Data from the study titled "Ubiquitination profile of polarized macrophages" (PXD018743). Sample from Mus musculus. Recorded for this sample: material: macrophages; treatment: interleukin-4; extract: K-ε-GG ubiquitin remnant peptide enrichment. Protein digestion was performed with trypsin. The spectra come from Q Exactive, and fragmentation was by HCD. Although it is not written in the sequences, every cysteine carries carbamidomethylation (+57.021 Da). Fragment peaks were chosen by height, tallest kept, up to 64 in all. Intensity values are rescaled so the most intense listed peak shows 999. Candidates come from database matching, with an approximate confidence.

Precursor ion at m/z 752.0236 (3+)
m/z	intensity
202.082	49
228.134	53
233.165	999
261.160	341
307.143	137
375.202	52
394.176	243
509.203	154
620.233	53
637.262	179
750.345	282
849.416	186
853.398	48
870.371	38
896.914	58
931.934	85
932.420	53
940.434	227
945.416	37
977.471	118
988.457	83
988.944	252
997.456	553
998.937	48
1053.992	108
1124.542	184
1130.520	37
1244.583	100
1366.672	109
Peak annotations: 307.143: y2, 394.176: y3, 509.203: y4, 637.262: y5, 750.345: y6, 849.416: y7, 977.471: y8, 1124.542: y9, 1366.672: y10, 853.398: y13²⁺, 896.914: y14²⁺, 940.434: y15²⁺, 997.456: y16²⁺, 1053.992: y17²⁺, 261.160: b2, 375.202: b3, 1130.520: b9, 620.233: y5-NH3, 988.457: y16-H2O²⁺, 988.944: y16-NH3²⁺, 870.371: b8-H2O, 233.165: a2, 202.082: internal-NS, 228.134: internal-LN
ID: FLNSSSDHK[+114.0429]FQVLQDSCK (prob. 99%)
Mods: a diglycine remnant of ubiquitin on K9
Molecular formula: C96H148N28O33S
Error: +0.2 ppm
Intensity explained: 93%
Bond coverage: 14 of 17
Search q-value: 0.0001
Source protein: Activating signal cointegrator 1 complex subunit 3 (Ascc3, E9PZJ8)
Position in protein: 294-311
Measured neutral mass: 2253.049 Da
Residues whose order the peaks leave open: S6-H8, C17-K18